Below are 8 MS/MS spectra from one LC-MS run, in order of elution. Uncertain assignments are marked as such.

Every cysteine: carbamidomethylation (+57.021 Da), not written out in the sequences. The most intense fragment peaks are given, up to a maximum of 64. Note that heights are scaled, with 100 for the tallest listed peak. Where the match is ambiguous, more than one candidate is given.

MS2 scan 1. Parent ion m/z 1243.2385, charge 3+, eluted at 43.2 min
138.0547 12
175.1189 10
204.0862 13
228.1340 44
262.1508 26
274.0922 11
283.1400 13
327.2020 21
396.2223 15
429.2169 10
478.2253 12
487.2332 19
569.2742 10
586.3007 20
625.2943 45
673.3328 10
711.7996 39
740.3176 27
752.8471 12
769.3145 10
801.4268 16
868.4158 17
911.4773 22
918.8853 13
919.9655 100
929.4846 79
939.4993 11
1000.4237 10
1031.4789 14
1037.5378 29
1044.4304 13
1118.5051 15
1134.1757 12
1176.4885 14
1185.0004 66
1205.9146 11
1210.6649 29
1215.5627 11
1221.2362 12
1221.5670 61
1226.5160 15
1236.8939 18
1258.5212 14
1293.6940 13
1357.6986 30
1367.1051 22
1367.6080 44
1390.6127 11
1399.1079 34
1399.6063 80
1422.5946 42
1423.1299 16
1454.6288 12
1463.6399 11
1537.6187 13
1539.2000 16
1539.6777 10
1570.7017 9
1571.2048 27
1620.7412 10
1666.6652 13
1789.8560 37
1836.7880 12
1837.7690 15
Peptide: LNVCVSKQPAIM(+15.99)PGQSYGLEDGSCSYKDFSESR as its M+2 isotope
Certainty: 99%
Molecular formula: C157H245N43O56S3
Measured neutral mass: 3726.694 Da (M+2 peak)
Peak identities:
175.12 → y1
228.13 → b2
262.15 → y2
283.14 → internal-PGQ
327.20 → b3
429.22 → internal-PAIM(+15.99)
478.23 → y4
487.23 → b4
569.27 → b5-NH3
586.30 → b5
625.29 → y5
673.33 → b6
711.80 → y12^2+
740.32 → y6
769.31 → y13^2+
801.43 → b7
868.42 → y7
911.48 → b8-H2O
918.89 → y16^2+
929.48 → b8
1000.42 → y17^2+
1031.48 → y8
1118.51 → y9
1176.49 → y21-NH3^2+
1185.00 → y21^2+
1210.66 → b11
1221.24 → precursor-CH4SO^3+
1221.57 → precursor-CH4SO^3+ iso1
1226.52 → y22-CH4SO^2+
1236.89 → precursor-NH3^3+
1258.52 → y22^2+
1293.69 → b12-CH4SO
1357.70 → b12
1367.11 → y25-CH4SO^2+
1367.61 → y25-CH4SO^2+ iso1
1399.11 → y25^2+
1399.61 → y25^2+ iso1
1422.59 → y12
1454.63 → y26-NH3^2+
1537.62 → y13
1570.70 → y28^2+
1571.20 → y28^2+ iso1
1666.67 → y14

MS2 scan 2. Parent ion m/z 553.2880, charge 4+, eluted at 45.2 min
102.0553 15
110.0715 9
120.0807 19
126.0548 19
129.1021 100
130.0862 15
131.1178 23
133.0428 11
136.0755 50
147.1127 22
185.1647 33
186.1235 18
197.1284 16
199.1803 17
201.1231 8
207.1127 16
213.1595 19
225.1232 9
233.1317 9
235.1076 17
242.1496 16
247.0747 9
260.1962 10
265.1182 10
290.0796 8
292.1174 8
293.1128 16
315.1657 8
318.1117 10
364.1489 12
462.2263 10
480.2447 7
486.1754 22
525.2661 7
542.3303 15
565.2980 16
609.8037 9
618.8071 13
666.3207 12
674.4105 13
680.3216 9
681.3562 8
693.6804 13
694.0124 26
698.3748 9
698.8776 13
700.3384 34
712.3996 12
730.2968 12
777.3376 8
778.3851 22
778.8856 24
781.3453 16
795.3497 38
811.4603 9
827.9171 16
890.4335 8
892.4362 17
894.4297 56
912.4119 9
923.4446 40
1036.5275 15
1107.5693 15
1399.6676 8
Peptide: LQGKEVGVYEALKDDSW(+31.99)LK
Certainty: 85%
Molecular formula: C99H156N24O33
Measured neutral mass: 2209.123 Da
Peak identities:
102.06 → immonium E
129.10 → y1-H2O
130.09 → y1-NH3
136.08 → immonium Y
147.11 → y1
225.12 → b2-NH3
242.15 → b2
260.20 → y2
315.17 → internal-GKE
364.15 → internal-YEA
462.23 → y7^2+
565.30 → y4
609.80 → y10-H2O^2+
618.81 → y10^2+
680.32 → y5
700.34 → y11^2+
712.40 → b7
777.34 → y6-H2O
778.39 → y13^2+
778.89 → y13^2+ iso1
795.35 → y6
811.46 → b8
827.92 → y14^2+
892.44 → y15^2+
923.44 → y7
1036.53 → y8
1107.57 → y9
1399.67 → y11

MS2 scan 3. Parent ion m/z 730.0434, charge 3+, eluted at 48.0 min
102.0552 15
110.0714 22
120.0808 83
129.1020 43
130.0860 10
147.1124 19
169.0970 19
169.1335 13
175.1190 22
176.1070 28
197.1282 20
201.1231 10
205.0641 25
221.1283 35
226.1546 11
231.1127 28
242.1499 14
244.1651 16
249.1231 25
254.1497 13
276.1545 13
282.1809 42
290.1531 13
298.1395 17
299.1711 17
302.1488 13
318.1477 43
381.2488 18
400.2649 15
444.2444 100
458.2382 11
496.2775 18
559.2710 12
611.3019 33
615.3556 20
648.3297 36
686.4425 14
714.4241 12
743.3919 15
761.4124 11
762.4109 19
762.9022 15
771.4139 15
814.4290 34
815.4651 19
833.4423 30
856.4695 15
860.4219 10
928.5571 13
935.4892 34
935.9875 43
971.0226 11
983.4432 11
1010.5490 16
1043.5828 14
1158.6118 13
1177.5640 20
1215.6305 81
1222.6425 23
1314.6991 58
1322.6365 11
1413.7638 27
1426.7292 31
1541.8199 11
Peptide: M(+15.99)GIGFPSRVSEPVAALDPAEK as its M+1 isotope
Certainty: 99%
Molecular formula: C96H155N25O31S
Measured neutral mass: 2187.108 Da (M+1 peak)
Peak identities:
102.06 → immonium E
120.08 → immonium F
129.10 → y1-H2O
130.09 → y1-NH3
147.11 → y1
205.06 → b2
242.15 → internal-VAA
254.15 → b3-CH4SO
276.15 → y2
290.15 → a3
298.14 → internal-PAE
302.15 → internal-GFP
318.15 → b3
444.24 → y4
458.24 → b5-CH4SO
559.27 → y5
743.39 → y7
814.43 → y8
833.44 → y16^2+
935.49 → y18^2+
935.99 → y18^2+ iso1
1010.55 → y10
1177.56 → b11

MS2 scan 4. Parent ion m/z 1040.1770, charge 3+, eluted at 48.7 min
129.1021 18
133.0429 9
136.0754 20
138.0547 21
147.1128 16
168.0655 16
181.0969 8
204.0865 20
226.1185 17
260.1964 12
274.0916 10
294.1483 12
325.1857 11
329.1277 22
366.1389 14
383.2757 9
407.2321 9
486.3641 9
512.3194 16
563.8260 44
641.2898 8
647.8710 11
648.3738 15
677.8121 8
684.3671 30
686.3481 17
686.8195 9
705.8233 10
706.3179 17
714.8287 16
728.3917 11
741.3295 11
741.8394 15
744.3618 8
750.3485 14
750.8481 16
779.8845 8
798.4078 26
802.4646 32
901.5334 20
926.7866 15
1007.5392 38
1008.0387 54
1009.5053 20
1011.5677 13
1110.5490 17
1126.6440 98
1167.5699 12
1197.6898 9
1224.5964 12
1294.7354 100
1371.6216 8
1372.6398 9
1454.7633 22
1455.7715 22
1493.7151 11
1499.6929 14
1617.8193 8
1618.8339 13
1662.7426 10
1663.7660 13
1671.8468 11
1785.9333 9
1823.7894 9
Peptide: RLLEGDGGPNTGGM(+15.99)GAYCPAPQVSNDLLLK as its M+2 isotope
Certainty: 99%
Molecular formula: C132H214N38O45S2
Measured neutral mass: 3117.509 Da (M+2 peak)
Peak identities:
129.10 → y1-H2O
133.04 → immonium C(cam)
136.08 → immonium Y
147.11 → y1
226.12 → internal-PQ
260.20 → y2
325.19 → internal-PQV
329.13 → internal-CPA
383.28 → b3
486.36 → y4
512.32 → b4
563.83 → y10^2+
641.29 → internal-PQVSND
647.87 → y12^2+
648.37 → y12^2+ iso1
677.81 → b14-NH3^2+
684.37 → b6
705.82 → b15-H2O^2+
706.32 → b15-NH3^2+
714.83 → b15^2+
741.84 → b16-NH3^2+
750.35 → b16^2+
750.85 → b16^2+ iso1
798.41 → b8
802.46 → y7
901.53 → y8
1009.51 → b10
1110.55 → b11
1126.64 → y10
1167.57 → b12
1197.69 → y11
1224.60 → b13
1294.74 → y12
1371.62 → b14
1454.76 → y13
1455.77 → y13 iso1
1499.69 → b16
1617.82 → y14
1618.83 → y14 iso1
1662.74 → b17
1671.85 → y15-NH3

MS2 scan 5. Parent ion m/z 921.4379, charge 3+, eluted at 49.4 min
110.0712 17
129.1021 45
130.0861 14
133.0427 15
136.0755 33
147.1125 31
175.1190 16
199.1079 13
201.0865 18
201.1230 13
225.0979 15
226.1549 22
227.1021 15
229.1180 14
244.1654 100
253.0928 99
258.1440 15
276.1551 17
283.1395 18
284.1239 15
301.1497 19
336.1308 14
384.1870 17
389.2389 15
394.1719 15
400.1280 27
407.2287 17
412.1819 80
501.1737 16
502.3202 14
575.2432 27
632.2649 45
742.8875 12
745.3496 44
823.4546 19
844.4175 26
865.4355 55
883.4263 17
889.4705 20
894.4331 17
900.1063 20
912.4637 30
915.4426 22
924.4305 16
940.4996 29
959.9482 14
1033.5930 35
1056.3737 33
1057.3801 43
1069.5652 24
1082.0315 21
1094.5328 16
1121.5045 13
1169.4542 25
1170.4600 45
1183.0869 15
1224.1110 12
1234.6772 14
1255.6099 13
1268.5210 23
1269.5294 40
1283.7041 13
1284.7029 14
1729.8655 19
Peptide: DHM(+15.99)TVSW(+31.99)KPPADDGGSPITGYLLEK
Certainty: 85%
Molecular formula: C121H184N30O42S
Measured neutral mass: 2761.292 Da
Peak identities:
110.07 → immonium H
129.10 → y1-H2O
130.09 → y1-NH3
136.08 → immonium Y
147.11 → y1
225.10 → a2
253.09 → b2
258.14 → y2-H2O
276.16 → y2
284.12 → internal-PAD
336.13 → b3-CH4SO
389.24 → y3
400.13 → b3
501.17 → b4
502.32 → y4
823.45 → y7
865.44 → y17^2+
900.11 → precursor-CH4SO^3+
1033.59 → y9
1082.03 → y20^2+
1234.68 → y12
1255.61 → y23^2+
1729.87 → y17

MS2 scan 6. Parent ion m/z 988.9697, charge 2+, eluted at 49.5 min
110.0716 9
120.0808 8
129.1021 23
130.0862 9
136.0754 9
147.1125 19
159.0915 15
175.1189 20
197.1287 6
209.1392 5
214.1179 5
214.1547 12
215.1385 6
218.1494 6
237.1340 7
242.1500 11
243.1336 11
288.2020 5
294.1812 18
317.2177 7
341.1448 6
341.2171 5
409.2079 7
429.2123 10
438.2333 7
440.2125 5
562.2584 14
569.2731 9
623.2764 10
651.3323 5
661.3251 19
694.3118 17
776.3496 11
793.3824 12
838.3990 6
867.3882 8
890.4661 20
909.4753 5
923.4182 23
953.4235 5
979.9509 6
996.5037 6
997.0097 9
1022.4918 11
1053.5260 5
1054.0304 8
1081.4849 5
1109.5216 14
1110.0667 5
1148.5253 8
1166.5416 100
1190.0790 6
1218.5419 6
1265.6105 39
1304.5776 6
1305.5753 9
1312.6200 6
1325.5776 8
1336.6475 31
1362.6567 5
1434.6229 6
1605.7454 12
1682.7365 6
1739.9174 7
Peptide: GTGGVD(-18.01)TAAVGSVFDVSNADR
Certainty: 60%
Other possibilities: GTGGVDT(-18.01)AAVGSVFDVSNADR (prob. 25%)
The fragments leave the site open.
Measured neutral mass: 1975.925 Da
Peak identities (top candidate):
120.08 → immonium F
175.12 → y1
214.12 → internal-GGV
242.15 → internal-AAV
341.14 → internal-D(-18.01)TAA
562.26 → y5
623.28 → b8-H2O
661.33 → y6
694.31 → b9-H2O
776.35 → y7
793.38 → b10-H2O
923.42 → y8
1022.49 → y9
1109.52 → y10
1148.53 → y11-H2O
1166.54 → y11
1265.61 → y12
1336.65 → y13
1605.75 → y16

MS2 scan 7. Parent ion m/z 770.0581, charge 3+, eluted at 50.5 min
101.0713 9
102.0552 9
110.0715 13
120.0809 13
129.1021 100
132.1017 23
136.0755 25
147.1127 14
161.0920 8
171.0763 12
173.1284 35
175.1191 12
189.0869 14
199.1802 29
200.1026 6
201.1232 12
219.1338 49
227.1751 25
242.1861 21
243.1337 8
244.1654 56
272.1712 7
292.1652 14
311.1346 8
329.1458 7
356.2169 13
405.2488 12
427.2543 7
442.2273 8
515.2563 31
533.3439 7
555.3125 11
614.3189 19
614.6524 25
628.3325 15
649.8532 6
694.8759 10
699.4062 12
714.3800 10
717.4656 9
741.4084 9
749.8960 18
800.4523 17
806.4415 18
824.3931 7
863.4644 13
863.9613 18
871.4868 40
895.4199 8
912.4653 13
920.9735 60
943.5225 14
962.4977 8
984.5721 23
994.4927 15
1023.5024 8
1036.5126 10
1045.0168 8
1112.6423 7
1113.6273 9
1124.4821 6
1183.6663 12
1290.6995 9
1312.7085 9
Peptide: LKYKAISEELDHALNDM(+15.99)TSI as its M+1 isotope
Certainty: 99%
Molecular formula: C100H163N25O35S
Measured neutral mass: 2307.152 Da (M+1 peak)
Peak identities:
102.06 → immonium E
110.07 → immonium H
132.10 → y1
136.08 → immonium Y
201.12 → y2-H2O
219.13 → y2
242.19 → b2
405.25 → b3
533.34 → b4
714.38 → b12^2+
717.47 → b6
749.90 → b13^2+
806.44 → b14^2+
863.46 → b15^2+
863.96 → b15^2+ iso1
912.47 → b16-NH3^2+
920.97 → b16^2+
994.49 → b17^2+
1036.51 → b18-NH3^2+
1045.02 → b18^2+
1290.70 → b11

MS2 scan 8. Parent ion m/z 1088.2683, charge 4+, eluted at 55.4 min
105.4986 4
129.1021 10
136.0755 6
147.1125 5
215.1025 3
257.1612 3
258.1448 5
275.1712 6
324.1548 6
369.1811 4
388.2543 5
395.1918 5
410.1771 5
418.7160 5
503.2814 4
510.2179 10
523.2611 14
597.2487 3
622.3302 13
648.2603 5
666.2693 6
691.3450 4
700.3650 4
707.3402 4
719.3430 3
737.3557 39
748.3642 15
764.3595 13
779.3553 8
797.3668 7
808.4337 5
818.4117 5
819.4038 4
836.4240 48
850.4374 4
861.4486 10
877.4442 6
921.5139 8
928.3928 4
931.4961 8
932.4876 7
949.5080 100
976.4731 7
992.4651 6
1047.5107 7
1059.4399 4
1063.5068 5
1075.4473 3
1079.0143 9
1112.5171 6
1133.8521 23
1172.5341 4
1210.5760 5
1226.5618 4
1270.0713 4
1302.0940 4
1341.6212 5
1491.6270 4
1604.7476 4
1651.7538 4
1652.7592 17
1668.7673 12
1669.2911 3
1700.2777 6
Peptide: HSNALVDVLPPEADSSIMM(+15.99)LTSDQKPDVMYADIGGMDIQK as its M+2 isotope
Certainty: 50%
Other possibilities: HSNALVDVLPPEADSSIM(+15.99)MLTSDQKPDVMYADIGGMDIQK as its M+2 isotope (prob. 45%)
The fragments leave the site open.
Measured neutral mass: 4349.044 Da (M+2 peak)
Peak identities (top candidate):
129.10 → y1-H2O
136.08 → immonium Y
147.11 → y1
215.10 → internal-VD
257.16 → y2-H2O
258.14 → y2-NH3
275.17 → y2
324.15 → internal-PPE
369.18 → b7^2+
388.25 → y3
395.19 → internal-PPEA
410.18 → b4
418.72 → b8^2+
503.28 → y4
510.22 → internal-PPEAD
523.26 → b5
597.25 → internal-PPEADS
622.33 → b6
691.35 → y6
719.34 → b7-H2O
737.36 → b7
748.36 → y7
808.43 → a8
818.41 → b8-H2O
819.40 → b8-NH3
836.42 → b8
861.45 → y8
921.51 → a9
931.50 → b9-H2O
932.49 → b9-NH3
949.51 → b9
976.47 → y9
1047.51 → y10
1133.85 → y31^3+
1210.58 → y11
1302.09 → y23^2+
1341.62 → y12
1651.75 → y30^2+
1652.76 → y15
1700.28 → y31^2+

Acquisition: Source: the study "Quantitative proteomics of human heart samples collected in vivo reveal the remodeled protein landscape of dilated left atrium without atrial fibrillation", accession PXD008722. Species sampled: Homo sapiens. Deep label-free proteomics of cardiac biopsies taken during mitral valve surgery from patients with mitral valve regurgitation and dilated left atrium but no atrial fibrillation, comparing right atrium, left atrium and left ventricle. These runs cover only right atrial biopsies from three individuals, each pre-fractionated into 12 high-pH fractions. Tissue homogenized, TCA precipitated, reduced/alkylated, Lys-C/trypsin in-solution digest, C18 SepPak desalting, high-pH reversed-phase prefractionation into 12 fractions; nano-LC C18 1 h gradient, Q Exactive HF, positive ESI, data-dependent Top12 HCD. Conditions of this sample: material: right atrium biopsy; clinical group: mitral valve regurgitation; fraction: 10. Protease: trypsin. Fragmentation method: HCD.